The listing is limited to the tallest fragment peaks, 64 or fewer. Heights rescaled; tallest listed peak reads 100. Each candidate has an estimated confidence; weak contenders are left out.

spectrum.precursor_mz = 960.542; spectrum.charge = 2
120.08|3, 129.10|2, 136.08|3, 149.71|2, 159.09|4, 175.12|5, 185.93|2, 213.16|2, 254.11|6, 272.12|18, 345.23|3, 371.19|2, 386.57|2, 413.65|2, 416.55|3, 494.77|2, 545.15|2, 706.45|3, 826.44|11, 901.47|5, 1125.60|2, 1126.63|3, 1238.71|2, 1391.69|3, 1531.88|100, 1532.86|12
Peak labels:
y1: 175.12
internal VL: 213.16
b3-H2O: 272.12
b4-H2O: 371.19
y8: 826.44
y11: 1125.60
y12: 1238.71
y15: 1531.88
Peptide call: STTVPPVLSVLPLPSDAAR
Probability: 90%
Lower-ranked matches: none close
Mods: none; Molecular formula: C86H146N22O27; Matched intensity: 70%; Protein match: U3 small nucleolar RNA-associated protein 18 (Tb10.6k15.0360, Q389Y4); Observed mass: 1919.069 Da

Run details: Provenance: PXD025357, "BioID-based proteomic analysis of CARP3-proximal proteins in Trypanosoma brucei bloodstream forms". The sample comes from Trypanosoma brucei. The study asks which proteins lie close to the flagellar tip protein CARP3, which is needed for social motility and tsetse fly salivary gland colonization in Trypanosoma brucei. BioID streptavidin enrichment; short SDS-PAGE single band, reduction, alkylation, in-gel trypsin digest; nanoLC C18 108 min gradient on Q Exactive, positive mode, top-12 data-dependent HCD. Sample details: material: cells; time: bloodstream form. Digestion protease: trypsin. Source instrument: Q Exactive. The peak lists were processed by MaxQuant, which moves fragments of known charge to their 1+ m/z.